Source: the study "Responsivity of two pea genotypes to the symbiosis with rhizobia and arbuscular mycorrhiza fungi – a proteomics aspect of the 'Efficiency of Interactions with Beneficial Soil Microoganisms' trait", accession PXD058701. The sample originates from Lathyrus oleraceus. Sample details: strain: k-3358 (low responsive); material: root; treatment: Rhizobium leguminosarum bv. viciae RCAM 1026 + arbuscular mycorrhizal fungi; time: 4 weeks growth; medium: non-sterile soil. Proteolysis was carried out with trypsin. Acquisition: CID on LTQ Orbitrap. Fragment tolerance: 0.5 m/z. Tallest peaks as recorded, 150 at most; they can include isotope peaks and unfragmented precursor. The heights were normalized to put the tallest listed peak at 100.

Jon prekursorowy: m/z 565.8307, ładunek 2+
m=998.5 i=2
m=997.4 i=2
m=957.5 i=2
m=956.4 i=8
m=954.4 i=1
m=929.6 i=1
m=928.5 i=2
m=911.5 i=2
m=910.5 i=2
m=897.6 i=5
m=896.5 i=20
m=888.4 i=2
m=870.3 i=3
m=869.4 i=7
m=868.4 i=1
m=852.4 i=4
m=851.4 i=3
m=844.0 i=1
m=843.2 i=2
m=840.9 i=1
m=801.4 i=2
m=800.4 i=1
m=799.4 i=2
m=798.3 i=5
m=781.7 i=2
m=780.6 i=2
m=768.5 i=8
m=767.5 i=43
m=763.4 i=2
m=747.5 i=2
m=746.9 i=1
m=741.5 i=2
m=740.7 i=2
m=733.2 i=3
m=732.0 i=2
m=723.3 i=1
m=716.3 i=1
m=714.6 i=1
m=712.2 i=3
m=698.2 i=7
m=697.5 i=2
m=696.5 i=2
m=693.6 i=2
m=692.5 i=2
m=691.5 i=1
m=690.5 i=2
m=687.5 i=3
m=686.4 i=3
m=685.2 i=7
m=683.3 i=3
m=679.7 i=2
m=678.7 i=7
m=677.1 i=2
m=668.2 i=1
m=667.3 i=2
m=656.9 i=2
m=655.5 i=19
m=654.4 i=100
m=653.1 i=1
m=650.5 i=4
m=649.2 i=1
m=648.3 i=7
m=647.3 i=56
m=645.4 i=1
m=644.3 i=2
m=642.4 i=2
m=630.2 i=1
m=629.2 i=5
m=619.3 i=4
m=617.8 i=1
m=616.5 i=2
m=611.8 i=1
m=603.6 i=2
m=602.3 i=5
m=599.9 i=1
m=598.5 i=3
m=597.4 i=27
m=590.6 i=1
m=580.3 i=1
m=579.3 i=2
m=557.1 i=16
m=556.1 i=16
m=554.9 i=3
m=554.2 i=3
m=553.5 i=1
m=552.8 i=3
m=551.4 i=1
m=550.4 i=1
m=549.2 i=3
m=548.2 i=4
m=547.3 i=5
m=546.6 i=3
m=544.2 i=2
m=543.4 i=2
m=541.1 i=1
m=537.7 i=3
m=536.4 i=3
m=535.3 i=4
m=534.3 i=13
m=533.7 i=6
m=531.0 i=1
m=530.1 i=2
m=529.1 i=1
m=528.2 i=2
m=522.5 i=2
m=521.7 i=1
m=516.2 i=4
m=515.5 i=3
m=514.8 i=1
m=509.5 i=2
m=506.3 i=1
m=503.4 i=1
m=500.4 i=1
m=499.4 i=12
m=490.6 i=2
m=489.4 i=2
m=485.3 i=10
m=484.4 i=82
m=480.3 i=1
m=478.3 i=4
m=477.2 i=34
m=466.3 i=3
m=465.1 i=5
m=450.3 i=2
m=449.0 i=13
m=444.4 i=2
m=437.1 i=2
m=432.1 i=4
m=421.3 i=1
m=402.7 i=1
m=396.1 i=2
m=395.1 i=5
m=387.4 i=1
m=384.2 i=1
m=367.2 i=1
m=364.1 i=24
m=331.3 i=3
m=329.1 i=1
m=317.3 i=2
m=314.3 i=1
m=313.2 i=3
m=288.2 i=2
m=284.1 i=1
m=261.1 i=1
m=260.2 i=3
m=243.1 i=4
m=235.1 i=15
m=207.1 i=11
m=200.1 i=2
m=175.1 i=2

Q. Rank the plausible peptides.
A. AYEIGLPVIR [confident]

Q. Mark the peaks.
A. 207.1 -> a(2), 235.1 -> b(2), 288.2 -> y(2), 364.1 -> b(3), 449.0 -> y(8) 2+, 477.2 -> b(4), 478.3 -> b(4) isotope, 484.4 -> y(4), 485.3 -> y(4) isotope, 516.2 -> b(5)-H2O, 534.3 -> b(5), 535.3 -> b(5) isotope, 557.1 -> prec-H2O 2+, 597.4 -> y(5), 598.5 -> y(5) isotope, 619.3 -> a(6), 629.2 -> b(6)-H2O, 630.2 -> b(6)-H2O isotope, 647.3 -> b(6), 648.3 -> b(6) isotope, 654.4 -> y(6), 655.5 -> y(6) isotope, 767.5 -> y(7), 768.5 -> y(7) isotope, 896.5 -> y(8), 897.6 -> y(8) isotope